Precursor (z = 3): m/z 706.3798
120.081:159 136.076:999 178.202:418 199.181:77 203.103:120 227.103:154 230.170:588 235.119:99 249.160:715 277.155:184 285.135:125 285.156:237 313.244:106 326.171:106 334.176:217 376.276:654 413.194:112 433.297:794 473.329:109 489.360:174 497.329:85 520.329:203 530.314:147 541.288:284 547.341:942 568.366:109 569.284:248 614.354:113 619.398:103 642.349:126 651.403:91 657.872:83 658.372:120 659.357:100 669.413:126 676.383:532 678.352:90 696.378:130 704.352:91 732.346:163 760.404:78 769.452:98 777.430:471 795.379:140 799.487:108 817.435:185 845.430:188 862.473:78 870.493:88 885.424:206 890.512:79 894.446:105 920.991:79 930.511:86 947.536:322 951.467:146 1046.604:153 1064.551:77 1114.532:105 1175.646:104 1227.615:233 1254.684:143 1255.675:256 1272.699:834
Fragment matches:
- immonium F, 120.081
- immonium Y, 136.076
- internal PE, 227.103
- whole tag, 230.170
- internal HP, 235.119
- a_2, 249.160
- b_2, 277.155
- internal FH, 285.135
- internal GVQ, 285.156
- internal PEV, 326.171
- b_3, 334.176
- y_1, 376.276
- internal QFH, 413.194
- y_2, 433.297
- y_3-NH3, 530.314
- y_3, 547.341
- y_4-H2O, 658.372
- y_4-NH3, 659.357
- y_4, 676.383
- y_11-H2O(2+), 696.378
- y_5-NH3, 760.404
- y_5, 777.430
- a_7, 817.435
- b_7, 845.430
- y_6, 890.512
- y_15(2+), 920.991
- y_7-NH3, 930.511
- y_7, 947.536
- y_8, 1046.604
- y_9, 1175.646
- b_11, 1227.615
- y_10-H2O, 1254.684
- y_10-NH3, 1255.675
- y_10, 1272.699
Candidate: LYGVQFHPEVGLTENGK(tmt)
Assignment confidence: very strong, 99%
Formula: C94[13C]4H150N23[15N]O28
Theoretical neutral mass: 2116.1156 Da
Intensity explained: 72%
Backbone bonds with an ion: 12 of 16
Source protein: GMP synthase [glutamine-hydrolyzing] (Gmps, Q3THK7)
Taxon: Mus musculus
Measured neutral mass: 2116.118 Da

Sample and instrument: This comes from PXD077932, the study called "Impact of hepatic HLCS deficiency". The sample originates from Mus musculus. The sample: run type: fraction series; material: liver; genotype: Hlcs floxed; time: 24 h fasted; tmt mix: eGFP-injected control and iCre-injected Hlcs liver knockout; fraction: 1. Peptides were produced with trypsin as the protease. Fragment spectra were generated by HCD and measured on Orbitrap Fusion Lumos.